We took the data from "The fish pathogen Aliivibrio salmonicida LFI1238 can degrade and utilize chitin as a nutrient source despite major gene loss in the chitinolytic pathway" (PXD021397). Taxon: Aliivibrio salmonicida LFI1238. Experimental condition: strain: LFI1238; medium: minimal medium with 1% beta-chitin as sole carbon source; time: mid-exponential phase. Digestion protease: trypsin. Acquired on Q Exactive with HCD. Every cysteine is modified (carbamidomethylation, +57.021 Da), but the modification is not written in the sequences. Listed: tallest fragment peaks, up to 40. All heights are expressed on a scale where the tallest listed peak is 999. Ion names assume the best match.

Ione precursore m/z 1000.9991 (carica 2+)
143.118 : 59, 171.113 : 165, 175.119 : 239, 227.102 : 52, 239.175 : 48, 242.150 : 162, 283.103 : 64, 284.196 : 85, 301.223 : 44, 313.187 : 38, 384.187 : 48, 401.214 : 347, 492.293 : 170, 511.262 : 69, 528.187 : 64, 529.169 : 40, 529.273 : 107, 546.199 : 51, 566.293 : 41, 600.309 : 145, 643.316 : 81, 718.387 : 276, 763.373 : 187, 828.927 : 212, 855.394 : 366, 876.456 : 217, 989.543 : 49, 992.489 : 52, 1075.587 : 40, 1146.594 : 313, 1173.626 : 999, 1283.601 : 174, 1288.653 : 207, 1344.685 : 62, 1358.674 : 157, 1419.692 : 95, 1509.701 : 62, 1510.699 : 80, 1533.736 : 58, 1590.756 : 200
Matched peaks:
mz,ion
175.119,y1 +R
492.293,y4 +FGI
718.387,y6 +PE
1146.594,y9 +WLE
1358.674,y11 +PD
828.927,y14^2 +AAR
643.316,b7
855.394,b9 +PD
1283.601,b12 +WLE
1509.701,b14 +PE
992.489,parent-NH3^2
1510.699,b14 isotope
First choice: AGTDAARPDWLEPEFGIR, 90%
Mods: none; Monoisotopic mass: 1999.9752 Da; Precursor error: +4.2 ppm; Bond coverage: 6 of 17; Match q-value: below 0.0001; Protein: DNA gyrase subunit A (gyrA, B6EN41); Protein's organism: Aliivibrio salmonicida